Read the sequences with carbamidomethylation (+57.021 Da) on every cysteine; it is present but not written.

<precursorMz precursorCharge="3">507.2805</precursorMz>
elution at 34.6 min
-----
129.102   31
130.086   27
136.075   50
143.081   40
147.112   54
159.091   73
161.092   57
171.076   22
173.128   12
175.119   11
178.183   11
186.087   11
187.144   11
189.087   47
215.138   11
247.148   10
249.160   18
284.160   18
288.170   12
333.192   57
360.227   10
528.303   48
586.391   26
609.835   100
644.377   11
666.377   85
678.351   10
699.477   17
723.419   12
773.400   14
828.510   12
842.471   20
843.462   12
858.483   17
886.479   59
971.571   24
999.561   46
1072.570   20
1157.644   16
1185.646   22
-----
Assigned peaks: 147.112 (y1), 333.192 (y2), 644.377 (y5), 842.471 (y7), 528.303 (y9^2), 609.835 (y10^2), 666.377 (y11^2), 189.087 (b2), 678.351 (b6), 129.102 (y1-H2O), 130.086 (y1-NH3), 171.076 (b2-H2O), 284.160 (b3-H2O), 161.092 (a2), 187.144 (internal-TL-CO), 215.138 (internal-TL), 136.075 (imm(Y)), 159.091 (imm(W))
Best hit: STLYGRPTPTLWK
Match confidence: very high
Formula: C71H110N18O19
Calculated mass: 1518.8195 Da
Matched intensity: 63%
Species: Saccharomyces cerevisiae
Order taken from the database: S1-T2, G5-R6, P7-T8, P9-L11

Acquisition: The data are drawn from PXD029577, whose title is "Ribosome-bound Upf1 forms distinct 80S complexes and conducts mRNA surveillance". Species: Saccharomyces cerevisiae. Experimental condition: method: Orbitrap Fusion Lumos, C-terminal FLAG tag dataset. Proteins were subjected to digestion with trypsin.